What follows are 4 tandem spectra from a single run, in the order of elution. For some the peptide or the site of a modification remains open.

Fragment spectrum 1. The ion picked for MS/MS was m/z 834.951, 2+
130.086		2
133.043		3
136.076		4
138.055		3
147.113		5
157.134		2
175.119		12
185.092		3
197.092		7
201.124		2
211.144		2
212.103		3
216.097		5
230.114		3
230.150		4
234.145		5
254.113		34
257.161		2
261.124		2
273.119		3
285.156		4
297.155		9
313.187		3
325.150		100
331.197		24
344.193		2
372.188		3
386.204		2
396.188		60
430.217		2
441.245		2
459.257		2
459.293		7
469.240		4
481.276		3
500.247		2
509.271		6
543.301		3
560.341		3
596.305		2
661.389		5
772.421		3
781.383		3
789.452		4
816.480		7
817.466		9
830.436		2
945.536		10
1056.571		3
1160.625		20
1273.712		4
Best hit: no reliable match
Observed mass: 1667.887 Da

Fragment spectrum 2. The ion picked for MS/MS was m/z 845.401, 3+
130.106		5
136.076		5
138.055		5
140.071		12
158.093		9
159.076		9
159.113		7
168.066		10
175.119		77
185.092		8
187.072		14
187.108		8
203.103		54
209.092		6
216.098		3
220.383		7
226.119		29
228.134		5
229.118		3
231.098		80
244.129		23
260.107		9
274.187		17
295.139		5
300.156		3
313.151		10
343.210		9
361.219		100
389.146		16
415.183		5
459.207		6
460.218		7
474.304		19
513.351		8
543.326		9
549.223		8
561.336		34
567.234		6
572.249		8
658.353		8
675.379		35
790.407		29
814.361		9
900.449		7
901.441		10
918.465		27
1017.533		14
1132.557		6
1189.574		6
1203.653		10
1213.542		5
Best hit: unidentified
Observed mass: 2533.181 Da

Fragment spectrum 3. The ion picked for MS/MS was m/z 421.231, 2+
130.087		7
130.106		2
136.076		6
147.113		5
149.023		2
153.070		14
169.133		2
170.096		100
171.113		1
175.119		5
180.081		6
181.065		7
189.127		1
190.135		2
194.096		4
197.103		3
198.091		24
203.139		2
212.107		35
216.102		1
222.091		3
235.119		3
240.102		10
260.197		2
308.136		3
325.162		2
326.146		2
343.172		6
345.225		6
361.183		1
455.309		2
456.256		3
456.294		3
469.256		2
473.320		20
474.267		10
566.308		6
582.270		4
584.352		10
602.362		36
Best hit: [Gln->pyro-Glu]-QQKIADR
Confidence: 75%
Observed mass: 840.447 Da
Peak identities: 175.119 y1, 361.183 y3, 474.267 y4, 602.362 y5, 343.172 y3-H2O, 456.256 y4-H2O, 584.352 y5-H2O

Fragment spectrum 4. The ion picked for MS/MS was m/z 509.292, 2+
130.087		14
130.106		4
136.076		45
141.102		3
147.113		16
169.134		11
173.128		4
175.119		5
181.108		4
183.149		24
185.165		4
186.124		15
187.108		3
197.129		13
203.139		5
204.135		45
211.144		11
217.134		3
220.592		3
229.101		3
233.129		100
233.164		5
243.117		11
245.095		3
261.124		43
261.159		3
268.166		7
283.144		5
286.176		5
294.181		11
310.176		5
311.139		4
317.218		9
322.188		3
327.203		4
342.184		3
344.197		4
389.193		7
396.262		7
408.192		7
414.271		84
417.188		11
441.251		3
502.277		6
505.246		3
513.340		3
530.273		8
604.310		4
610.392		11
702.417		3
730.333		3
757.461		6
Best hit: PYFPVPIGK
Confidence: 90%
Modifications: none | Observed mass: 1016.569 Da
Peak identities: 147.113 y1, 204.135 y2, 317.218 y3, 414.271 y4, 513.340 y5, 610.392 y6, 757.461 y7, 261.124 b2, 408.192 b3, 505.246 b4, 604.310 b5, 130.087 y1-NH3, 186.124 y2-H2O, 187.108 y2-NH3, 396.262 y4-H2O, 233.129 a2, 169.134 internal PV-CO, 183.149 internal PI-CO, 197.129 internal PV, 211.144 internal PI, 268.166 internal PIG, 283.144 internal YF-CO, 294.181 internal PVP, 311.139 internal YF, 344.197 internal FPV, 441.251 internal FPVP, 136.076 Imm-Y

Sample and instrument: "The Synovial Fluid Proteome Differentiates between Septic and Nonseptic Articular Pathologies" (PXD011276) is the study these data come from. The analysed material came from Equus caballus. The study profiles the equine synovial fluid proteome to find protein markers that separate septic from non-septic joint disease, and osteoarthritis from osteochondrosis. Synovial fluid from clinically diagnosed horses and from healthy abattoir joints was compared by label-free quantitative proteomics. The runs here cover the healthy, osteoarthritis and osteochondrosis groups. Sample details: material: synovial fluid; health: osteochondrosis; extract: ProteoMiner low-abundance protein enrichment, on-bead tryptic digest. Protein cleavage by trypsin. Recorded on Q Exactive.